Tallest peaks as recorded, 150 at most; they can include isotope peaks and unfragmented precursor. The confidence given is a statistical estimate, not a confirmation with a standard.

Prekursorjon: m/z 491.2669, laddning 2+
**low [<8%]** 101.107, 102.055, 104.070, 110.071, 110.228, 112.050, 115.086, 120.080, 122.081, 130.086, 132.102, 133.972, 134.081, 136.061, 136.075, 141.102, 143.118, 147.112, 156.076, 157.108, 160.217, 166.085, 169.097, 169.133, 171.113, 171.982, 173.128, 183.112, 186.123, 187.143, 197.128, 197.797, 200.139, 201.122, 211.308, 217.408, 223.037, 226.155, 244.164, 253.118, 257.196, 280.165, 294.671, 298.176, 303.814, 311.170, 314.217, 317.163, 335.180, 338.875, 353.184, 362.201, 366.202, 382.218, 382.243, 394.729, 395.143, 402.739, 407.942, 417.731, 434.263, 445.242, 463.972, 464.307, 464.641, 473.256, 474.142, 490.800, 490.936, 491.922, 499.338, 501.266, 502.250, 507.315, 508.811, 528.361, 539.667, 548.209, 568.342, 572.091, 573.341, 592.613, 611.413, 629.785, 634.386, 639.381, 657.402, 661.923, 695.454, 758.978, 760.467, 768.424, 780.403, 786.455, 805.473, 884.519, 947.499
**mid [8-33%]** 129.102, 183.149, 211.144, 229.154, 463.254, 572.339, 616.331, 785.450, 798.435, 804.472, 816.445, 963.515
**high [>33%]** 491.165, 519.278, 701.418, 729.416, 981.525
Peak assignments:
166.09 → y1
253.12 → y2
366.20 → y3
463.25 → y4
382.22 → b4
519.28 → b5
616.33 → b6
729.42 → b7
816.45 → b8
445.24 → y4-H2O
501.27 → b5-H2O
502.25 → b5-NH3
798.44 → b8-H2O
701.42 → a7
981.53 → prec
280.17 → int PLS-H2O
298.18 → int PLS
110.07 → H immonium
120.08 → F immonium
First choice: RPGAHPLSF
Confidence in the match: 99%
Formula: C45H68N14O11 | Theoretical neutral mass: 980.5192 Da | Protein: E3 ubiquitin-protein ligase UHRF2 (UHRF2, Q96PU4) | Residues: 310-318 | Taxon: Homo sapiens

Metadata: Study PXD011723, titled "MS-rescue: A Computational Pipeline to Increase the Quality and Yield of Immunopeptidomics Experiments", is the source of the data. Source organism: Homo sapiens. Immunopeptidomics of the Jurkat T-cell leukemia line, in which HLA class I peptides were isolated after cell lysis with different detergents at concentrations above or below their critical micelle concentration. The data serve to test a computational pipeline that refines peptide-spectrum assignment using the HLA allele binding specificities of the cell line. Which protease was used? None; the peptides were measured undigested. Recorded on Orbitrap Fusion Lumos.